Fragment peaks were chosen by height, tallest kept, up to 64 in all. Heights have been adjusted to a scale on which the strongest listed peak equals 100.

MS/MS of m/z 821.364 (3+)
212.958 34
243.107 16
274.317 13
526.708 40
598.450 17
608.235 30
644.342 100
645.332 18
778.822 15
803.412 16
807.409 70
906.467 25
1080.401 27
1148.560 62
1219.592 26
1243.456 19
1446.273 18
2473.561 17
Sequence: TREEEC[+47.9847]HFYAGGQVYPGEVSR
Probability: 35%
Assignments: internal-GGQ at 243.107; y6+ at 644.342; b13++ at 778.822; y7+ at 807.409; y8+ at 906.467; b8+ at 1080.401; y11+ at 1148.560; y12+ at 1219.592; b9+ at 1243.456

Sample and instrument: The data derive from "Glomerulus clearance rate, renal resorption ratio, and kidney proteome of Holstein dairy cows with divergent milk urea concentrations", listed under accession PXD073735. Taxonomy: Bos taurus. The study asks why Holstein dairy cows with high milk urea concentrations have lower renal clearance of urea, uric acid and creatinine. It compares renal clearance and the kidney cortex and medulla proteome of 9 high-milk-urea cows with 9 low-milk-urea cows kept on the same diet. Conditions of this sample: strain: German Holstein; material: kidney cortex and medulla; medium: total mixed ration, 15% crude protein. Enzyme used for proteolysis: trypsin. Source instrument: Q Exactive HF.